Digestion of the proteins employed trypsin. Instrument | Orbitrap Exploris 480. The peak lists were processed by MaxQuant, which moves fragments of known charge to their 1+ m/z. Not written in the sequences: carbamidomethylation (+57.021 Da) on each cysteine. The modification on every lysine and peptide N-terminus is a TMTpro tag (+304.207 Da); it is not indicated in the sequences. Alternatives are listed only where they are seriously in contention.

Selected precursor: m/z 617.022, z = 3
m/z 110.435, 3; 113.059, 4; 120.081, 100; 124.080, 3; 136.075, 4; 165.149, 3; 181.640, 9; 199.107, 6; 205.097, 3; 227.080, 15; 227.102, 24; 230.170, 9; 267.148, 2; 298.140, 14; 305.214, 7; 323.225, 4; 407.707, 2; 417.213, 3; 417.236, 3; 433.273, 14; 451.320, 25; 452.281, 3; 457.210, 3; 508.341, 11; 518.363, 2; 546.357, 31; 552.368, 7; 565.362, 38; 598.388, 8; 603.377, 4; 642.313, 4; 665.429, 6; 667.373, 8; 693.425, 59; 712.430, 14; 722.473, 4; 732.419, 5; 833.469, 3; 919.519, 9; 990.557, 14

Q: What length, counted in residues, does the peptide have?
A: Residues: 11.

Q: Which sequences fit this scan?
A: QLFPEAFFGGK (99%)

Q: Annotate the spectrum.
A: imm. F = 120.081, b3 = 693.425, y3 = 565.362, b2 = 546.357, y1 = 451.320, internal PE = 227.102, internal PEA = 298.140, b6 = 990.557, b1 = 433.273, y4 = 712.430, y2 = 508.341, b5 = 919.519, whole tag = 305.214, a3 = 665.429, internal PE-CO = 199.107, internal FG = 205.097, a2 = 518.363

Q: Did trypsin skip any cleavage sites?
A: No site was missed.

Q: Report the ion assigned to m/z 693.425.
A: m/z 693.425: b3, the first 3 residues (QLF), charge 1+.

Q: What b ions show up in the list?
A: b1, b2, b3, b5 and b6.

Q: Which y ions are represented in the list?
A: y1, y2, y3 and y4.